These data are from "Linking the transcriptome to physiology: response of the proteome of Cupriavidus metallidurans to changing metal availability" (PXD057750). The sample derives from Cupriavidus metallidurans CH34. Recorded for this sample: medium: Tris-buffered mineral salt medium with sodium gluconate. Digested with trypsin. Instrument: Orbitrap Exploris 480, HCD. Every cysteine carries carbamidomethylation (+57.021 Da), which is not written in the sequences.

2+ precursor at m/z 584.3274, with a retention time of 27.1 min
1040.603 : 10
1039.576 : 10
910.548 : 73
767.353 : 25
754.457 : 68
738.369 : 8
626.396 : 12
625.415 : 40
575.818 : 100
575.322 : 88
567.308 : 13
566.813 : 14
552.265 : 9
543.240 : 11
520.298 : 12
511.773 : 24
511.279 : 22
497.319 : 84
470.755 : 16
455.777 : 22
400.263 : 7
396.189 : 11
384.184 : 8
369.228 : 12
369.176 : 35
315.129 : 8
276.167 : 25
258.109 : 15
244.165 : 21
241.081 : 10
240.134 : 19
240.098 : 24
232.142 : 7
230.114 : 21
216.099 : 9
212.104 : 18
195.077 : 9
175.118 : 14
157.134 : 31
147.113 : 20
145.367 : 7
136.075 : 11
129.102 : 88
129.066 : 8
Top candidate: QEGVEKPRPK (0.99)
Mods: none
Monoisotopic mass: 1166.6408 Da
Mass error: -0.4 ppm
Share of listed intensity explained: 69%
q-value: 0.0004
Source protein: Transcription termination/antitermination protein NusG (nusG, Q1LI15)
Location: 128-137
Observed mass: 1166.640 Da
Specificity: one end was not made by the enzyme
Fragment matches:
1040.603 : 10 [none]
1039.576 : 10 [y9]
910.548 : 73 [y8]
767.353 : 25 [none]
754.457 : 68 [y6]
738.369 : 8 [none]
626.396 : 12 [none]
625.415 : 40 [y5]
575.818 : 100 [precursor-NH3++]
575.322 : 88 [precursor-H2O++]
567.308 : 13 [none]
566.813 : 14 [none]
552.265 : 9 [none]
543.240 : 11 [b5]
520.298 : 12 [y9++]
511.773 : 24 [none]
511.279 : 22 [b9++]
497.319 : 84 [y4]
470.755 : 16 [none]
455.777 : 22 [y8++]
400.263 : 7 [y3]
396.189 : 11 [b4-H2O]
384.184 : 8 [none]
369.228 : 12 [none]
369.176 : 35 [none]
315.129 : 8 [b3]
276.167 : 25 [none]
258.109 : 15 [b2]
244.165 : 21 [y2]
241.081 : 10 [b2-NH3]
240.134 : 19 [none]
240.098 : 24 [b2-H2O]
232.142 : 7 [none]
230.114 : 21 [a2]
216.099 : 9 [none]
212.104 : 18 [none]
195.077 : 9 [none]
175.118 : 14 [none]
157.134 : 31 [none]
147.113 : 20 [y1]
145.367 : 7 [none]
136.075 : 11 [none]
129.102 : 88 [y1-H2O]
129.066 : 8 [none]